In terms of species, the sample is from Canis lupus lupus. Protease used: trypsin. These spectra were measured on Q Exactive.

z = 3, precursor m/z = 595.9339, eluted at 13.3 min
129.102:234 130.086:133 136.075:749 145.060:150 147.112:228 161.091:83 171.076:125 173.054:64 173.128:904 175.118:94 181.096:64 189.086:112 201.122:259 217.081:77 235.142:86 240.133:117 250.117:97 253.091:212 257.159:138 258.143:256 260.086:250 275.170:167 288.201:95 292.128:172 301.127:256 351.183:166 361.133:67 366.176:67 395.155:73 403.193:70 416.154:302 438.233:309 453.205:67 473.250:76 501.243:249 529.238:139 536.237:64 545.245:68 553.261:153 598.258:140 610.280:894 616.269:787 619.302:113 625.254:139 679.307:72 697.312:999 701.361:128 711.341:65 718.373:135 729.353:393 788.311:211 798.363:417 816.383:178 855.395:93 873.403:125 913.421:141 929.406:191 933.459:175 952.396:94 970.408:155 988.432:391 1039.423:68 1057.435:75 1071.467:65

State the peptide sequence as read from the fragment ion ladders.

Taking the precursor at m/z 595.9339 with its charge of 3+, we get a neutral mass of 1784.780 Da.

From the C-terminus, the y series, with water plus one proton (19.018) as its origin:
y1 147.112: +128.094 = K
y2 275.170: +128.058 = Q
y3 438.233: +163.063 = Y
y4 553.261: +115.028 = D
y5 610.280: +57.019 = G
y6 697.312: +87.032 = S
y7 798.363: +101.051 = T
y9 970.408: +172.045 = a gap, perhaps D + G
y10 1057.435: +87.027 = S
How far from the last y ion to MH+? 728.35 = a stretch that the mass alone does not identify

b-ion ladder, read starting at the N-terminus, from a single proton (1.007):
b2 201.122: +200.115 = a gap, perhaps L/I + S, or T + V
b4 501.243: +300.121 = a gap, perhaps H + Y, or N + W
b5 616.269: +115.026 = D
b6 729.353: +113.084 = L/I
b7 816.383: +87.030 = S
b8 873.403: +57.020 = G
b9 988.432: +115.029 = D

From these steps alone: {200.115}{300.121}DLSGDTSGDYQK. L = Leu or Ile.

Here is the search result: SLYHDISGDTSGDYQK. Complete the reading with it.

The gap of 200.115 is SL, calculated 200.116.
The gap of 300.121 is YH, calculated 300.122.
Total: 1784.785 Da calculated, 1784.780 Da from the precursor.

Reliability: 99%
Fragment matches:
y1+ 147.112
y2+ 275.170
y3+ 438.233
y4+ 553.261
y5+ 610.280
y6+ 697.312
y7+ 798.363
y9+ 970.408
y10+ 1057.435
b2+ 201.122
b4+ 501.243
b5+ 616.269
b6+ 729.353
b7+ 816.383
b8+ 873.403
b9+ 988.432
b10++ 545.245
y1-H2O+ 129.102
y1-NH3+ 130.086
y2-H2O+ 257.159
y2-NH3+ 258.143
y4-NH3+ 536.237
y6-H2O+ 679.307
y9-H2O+ 952.396
y10-H2O+ 1039.423
b5-H2O+ 598.258
b6-H2O+ 711.341
b8-H2O+ 855.395
b10-H2O+ 1071.467
a2+ 173.128
a4+ 473.250
a6+ 701.361
internal-SG 145.060
internal-TS-CO 161.091
internal-TS-H2O 171.076
internal-GD 173.054
internal-TS 189.086
internal-DT 217.081
internal-HD 253.091
internal-SGD 260.086
internal-YQ 292.128
internal-YH 301.127
internal-SGDT 361.133
internal-HDI 366.176
internal-YHD 416.154
internal-HDIS 453.205
internal-LYHD 529.238
immonium Y 136.075